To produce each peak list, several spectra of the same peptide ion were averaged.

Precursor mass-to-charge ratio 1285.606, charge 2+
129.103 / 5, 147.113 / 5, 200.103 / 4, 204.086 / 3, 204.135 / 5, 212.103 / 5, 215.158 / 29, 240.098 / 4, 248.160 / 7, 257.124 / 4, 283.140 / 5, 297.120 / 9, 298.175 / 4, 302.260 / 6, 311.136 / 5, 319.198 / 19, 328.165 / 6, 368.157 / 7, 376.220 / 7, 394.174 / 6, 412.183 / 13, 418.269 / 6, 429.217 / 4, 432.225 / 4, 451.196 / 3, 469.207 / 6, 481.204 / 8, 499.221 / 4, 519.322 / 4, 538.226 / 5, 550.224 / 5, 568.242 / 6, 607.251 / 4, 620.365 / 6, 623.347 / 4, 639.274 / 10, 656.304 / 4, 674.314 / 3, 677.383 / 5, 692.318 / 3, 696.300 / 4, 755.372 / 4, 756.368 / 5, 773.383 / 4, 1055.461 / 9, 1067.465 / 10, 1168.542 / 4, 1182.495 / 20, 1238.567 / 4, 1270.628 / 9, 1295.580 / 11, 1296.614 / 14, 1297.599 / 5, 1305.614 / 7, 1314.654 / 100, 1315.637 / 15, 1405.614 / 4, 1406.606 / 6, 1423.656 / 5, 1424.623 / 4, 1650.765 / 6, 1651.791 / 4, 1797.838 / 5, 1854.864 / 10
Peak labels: y(1)+ at 147.113 | y(2)+ at 248.160 | y(3)+ at 319.198 | y(4)+ at 418.269 | y(5)+ at 519.322 | y(6)+ at 620.365 | y(11)+ at 1238.567 | y(16)+ at 1797.838 | b(2)+ at 200.103 | b(3)+ at 257.124 | b(4)+ at 328.165 | b(5)+ at 429.217 | b(8)+ at 674.314 | b(9)+ at 773.383 | y(1)-H2O+ at 129.103 | b(3)-NH3+ at 240.098 | b(4)-NH3+ at 311.136 | b(5)-NH3+ at 412.183 | b(6)-NH3+ at 499.221 | b(8)-H2O+ at 656.304 | b(9)-H2O+ at 755.372 | b(9)-NH3+ at 756.368 | b(14)-H2O+ at 1314.654 | b(14)-NH3+ at 1315.637 | internal-GFNI at 432.225
Suggested sequence: QAGATSSAVGFNIQLNDC(+58.01)DTTVATK
Chance of being right: 0.98
Other candidates: none
Mods: carboxymethylation on C18
Calculated mass: 2569.1966 Da
Stretches of unproven order: Q1-A2, S6-A8, G10-Q14, L15-D19

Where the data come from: In terms of species, the sample is from Escherichia coli. MS2 fragmentation method: HCD.